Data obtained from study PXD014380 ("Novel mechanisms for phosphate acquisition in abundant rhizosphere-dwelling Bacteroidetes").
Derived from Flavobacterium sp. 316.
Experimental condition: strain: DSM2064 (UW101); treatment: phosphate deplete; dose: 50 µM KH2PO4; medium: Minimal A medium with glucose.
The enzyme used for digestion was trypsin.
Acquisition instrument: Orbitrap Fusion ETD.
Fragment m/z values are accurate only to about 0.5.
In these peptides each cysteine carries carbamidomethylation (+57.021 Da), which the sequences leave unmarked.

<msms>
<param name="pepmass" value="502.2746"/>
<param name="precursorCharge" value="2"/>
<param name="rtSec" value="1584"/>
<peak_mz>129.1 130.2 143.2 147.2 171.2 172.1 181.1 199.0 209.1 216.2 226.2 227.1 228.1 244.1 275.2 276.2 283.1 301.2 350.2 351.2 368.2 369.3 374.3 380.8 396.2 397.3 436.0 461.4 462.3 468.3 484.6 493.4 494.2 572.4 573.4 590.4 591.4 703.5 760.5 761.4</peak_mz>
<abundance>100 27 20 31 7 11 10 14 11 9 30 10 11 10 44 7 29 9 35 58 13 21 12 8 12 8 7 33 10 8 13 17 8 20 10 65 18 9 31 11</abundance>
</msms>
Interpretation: ENGIESVKK
Confidence: high, 99%
Modified residues: none
Chemical formula: C42H74N12O16
Calculated monoisotopic mass: 1002.5346 Da
Error: +0.1 ppm
Share of listed intensity explained: 62%
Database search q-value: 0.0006
Measured neutral mass: 1002.535 Da
Stretches of unproven order: E1-N2
Interpreted peaks: 147.2 is y1, 275.2 is y2, 374.3 is y3, 461.4 is y4, 590.4 is y5, 703.5 is y6, 760.5 is y7, 380.8 is y7++, 244.1 is b2, 301.2 is b3, 129.1 is y1-H2O, 572.4 is y5-H2O, 226.2 is b2-H2O, 283.1 is b3-H2O, 396.2 is b4-H2O, 216.2 is a2, 493.4 is parent-H2O++, 462.3 is y4 isotope, 591.4 is y5 isotope, 761.4 is y7 isotope